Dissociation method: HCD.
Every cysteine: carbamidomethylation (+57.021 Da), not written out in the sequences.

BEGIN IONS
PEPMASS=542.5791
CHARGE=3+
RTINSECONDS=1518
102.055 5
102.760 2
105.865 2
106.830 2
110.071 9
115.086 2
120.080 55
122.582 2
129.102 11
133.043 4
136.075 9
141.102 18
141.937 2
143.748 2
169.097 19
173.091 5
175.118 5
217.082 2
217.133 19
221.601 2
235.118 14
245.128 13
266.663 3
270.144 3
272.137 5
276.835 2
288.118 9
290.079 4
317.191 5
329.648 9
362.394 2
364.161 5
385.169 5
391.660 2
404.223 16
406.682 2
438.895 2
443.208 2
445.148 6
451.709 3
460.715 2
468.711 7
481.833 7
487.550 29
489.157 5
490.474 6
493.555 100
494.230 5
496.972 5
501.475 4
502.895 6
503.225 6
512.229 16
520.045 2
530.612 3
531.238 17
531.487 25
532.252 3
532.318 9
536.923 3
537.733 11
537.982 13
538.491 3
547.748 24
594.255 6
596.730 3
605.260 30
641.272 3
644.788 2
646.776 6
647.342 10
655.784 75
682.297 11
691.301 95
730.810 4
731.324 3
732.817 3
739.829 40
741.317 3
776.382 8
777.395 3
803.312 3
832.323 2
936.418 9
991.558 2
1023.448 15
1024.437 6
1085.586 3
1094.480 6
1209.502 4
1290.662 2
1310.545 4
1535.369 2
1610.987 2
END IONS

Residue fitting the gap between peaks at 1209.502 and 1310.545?
Between the peaks lies a gap of 101.043, matching threonine (T), for which the residue mass is 101.048.

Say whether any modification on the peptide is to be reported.
None to report.

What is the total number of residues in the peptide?
It has 15 residues.

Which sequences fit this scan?
- FPATDASCEDKSAAR, 0.99

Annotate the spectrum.
175.118	y1 +R
317.191	y3 +AA
404.223	y4 +S
532.318	y5 +K
266.663	y5++
647.342	y6 +D
776.382	y7 +E
936.418	y8 +C
468.711	y8++
1023.448	y9 +S
512.229	y9++
1094.480	y10 +A
547.748	y10++
1209.502	y11 +D
605.260	y11++
1310.545	y12 +T
655.784	y12++
691.301	y13++ +A
739.829	y14++ +P
493.555	y14+++
245.128	b2 +FP
503.225	y9-H2O++
646.776	y12-H2O++
682.297	y13-H2O++
731.324	y14-NH3++
832.323	b8-H2O
217.133	a2
141.102	internal PA-CO
169.097	internal PA
173.091	internal AT
217.082	internal TD
270.144	internal PAT
288.118	internal ATD
290.079	internal CE
385.169	internal PATD
102.055	imm. E
120.080	imm. F
133.043	imm. C(cam)